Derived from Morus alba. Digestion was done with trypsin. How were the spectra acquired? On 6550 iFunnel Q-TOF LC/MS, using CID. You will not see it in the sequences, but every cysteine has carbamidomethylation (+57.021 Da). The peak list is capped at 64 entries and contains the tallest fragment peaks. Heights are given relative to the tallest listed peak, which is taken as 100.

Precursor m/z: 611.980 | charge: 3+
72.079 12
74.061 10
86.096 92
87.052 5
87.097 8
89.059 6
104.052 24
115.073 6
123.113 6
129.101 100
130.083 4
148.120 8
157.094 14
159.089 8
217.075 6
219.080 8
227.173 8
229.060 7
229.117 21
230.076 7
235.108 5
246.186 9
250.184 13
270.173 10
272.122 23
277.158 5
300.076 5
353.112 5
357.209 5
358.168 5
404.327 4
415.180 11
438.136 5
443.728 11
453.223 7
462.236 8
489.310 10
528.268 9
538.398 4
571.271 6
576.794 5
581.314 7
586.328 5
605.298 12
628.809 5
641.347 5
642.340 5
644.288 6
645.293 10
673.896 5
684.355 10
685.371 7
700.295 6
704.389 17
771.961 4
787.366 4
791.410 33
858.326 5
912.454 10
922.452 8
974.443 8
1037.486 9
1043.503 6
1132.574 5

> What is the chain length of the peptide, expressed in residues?
The peptide is 17 residues long.

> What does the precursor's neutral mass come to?
It comes to 1832.918 Da, via (m/z − 1.00728) × 3.

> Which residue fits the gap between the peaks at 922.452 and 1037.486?
Between the peaks lies a gap of 115.034, matching aspartate (D), for which the residue mass is 115.027.

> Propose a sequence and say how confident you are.
GVDLDALLDMSTDELVK
Reliability: 0.99
Alternative assignments: nothing close

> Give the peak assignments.
immonium V (72.079) | y1++ (74.061) | immonium L/I (86.096) | immonium M (104.052) | a2 (129.101) | b2 (157.094) | internal-MS (219.080) | internal-LL (227.173) | internal-DL (229.117) | y2 (246.186) | b3 (272.122) | internal-DLDA (415.180) | y8-NH3++ (453.223) | b6 (571.271) | b7 (684.355) | y6 (704.389) | y7 (791.410) | b9 (912.454) | y8 (922.452) | y9 (1037.486) | b10 (1043.503) | y10-H2O (1132.574)

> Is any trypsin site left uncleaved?
Missed cleavages: none.

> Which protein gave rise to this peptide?
40S ribosomal protein S15 (L484_024561, W9RI49, Morus notabilis), residues 26 to 42 (not unique: other genes encoding it, 1).

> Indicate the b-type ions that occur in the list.
b2, b3, b6, b7, b9 and b10.

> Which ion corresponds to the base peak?
The peak at m/z 129.101 is assigned to a2, which represents the first 2 residues (GV), charge 1+, minus CO.